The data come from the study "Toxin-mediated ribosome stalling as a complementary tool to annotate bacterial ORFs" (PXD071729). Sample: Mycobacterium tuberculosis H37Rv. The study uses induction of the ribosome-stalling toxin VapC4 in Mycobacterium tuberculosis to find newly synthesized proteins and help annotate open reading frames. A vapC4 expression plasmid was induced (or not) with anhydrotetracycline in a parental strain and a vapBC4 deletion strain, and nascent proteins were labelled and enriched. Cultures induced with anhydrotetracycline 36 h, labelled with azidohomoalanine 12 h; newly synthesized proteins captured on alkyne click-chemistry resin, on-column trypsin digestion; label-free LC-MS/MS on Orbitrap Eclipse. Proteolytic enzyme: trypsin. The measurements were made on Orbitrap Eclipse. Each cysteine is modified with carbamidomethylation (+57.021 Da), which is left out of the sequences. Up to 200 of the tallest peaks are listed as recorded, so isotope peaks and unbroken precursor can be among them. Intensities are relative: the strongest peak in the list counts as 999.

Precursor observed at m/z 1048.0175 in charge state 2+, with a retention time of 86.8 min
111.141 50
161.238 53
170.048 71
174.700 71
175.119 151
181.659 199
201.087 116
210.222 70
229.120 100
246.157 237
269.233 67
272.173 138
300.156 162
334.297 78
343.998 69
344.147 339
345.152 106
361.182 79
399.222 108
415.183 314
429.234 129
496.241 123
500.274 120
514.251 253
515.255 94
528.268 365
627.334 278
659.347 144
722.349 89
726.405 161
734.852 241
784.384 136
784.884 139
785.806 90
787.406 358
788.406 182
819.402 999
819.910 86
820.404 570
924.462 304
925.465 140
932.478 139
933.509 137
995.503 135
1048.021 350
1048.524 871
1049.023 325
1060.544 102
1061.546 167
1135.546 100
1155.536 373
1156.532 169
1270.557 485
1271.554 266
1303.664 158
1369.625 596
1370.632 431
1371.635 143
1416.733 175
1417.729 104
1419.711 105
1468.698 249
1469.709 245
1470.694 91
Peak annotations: 175.12 is y1 +R; 272.17 is y2 +P; 659.35 is y7; 787.41 is y9 +GA; 924.46 is y10 +H; 995.50 is y11 +A; 1155.54 is y12 +C; 1270.56 is y13 +D; 1369.63 is y14 +V; 1468.70 is y15 +V; 734.85 is y15++; 784.38 is y16++ +V; 229.12 is b2 +LD; 344.15 is b3 +D; 528.27 is b5 +LA; 627.33 is b6 +V; 726.41 is b7 +V; 500.27 is a5; 1048.02 is p++; 300.16 is DLA internal; 399.22 is DLAV internal; 415.18 is DDLA internal; 345.15 is b3 iso1; 784.88 is y16++ iso1; 788.41 is y9 iso1; 925.47 is y10 iso1; 1156.53 is y12 iso1; 1271.55 is y13 iso1; 1370.63 is y14 iso1; 1371.64 is y14 iso2; 1469.71 is y15 iso1
Peptide: LDDLAVVVDCAHGAASSAAPR
Confidence: near certain, 98%
Runners-up: n/a
Chemical formula: C87H143N27O31S | Share of listed intensity explained: 55% | Bonds covered: 13 of 20 | Taxon: Mycobacterium tuberculosis | Neutral mass: 2094.020 Da | Order taken from the database: L1-D2, L4-A5, G13-A14, A15-A19
Apparently also in the isolation window: AEAELYDSGVQLPPTYDAR, charge 2, m/z 1048.01; its peaks: 201.09 is b2; 246.16 is y2; 361.18 is y3; 514.25 is b5; 722.35 is y6; 819.40 is y7; 932.48 is y8; 1060.54 is y9; 1303.66 is y12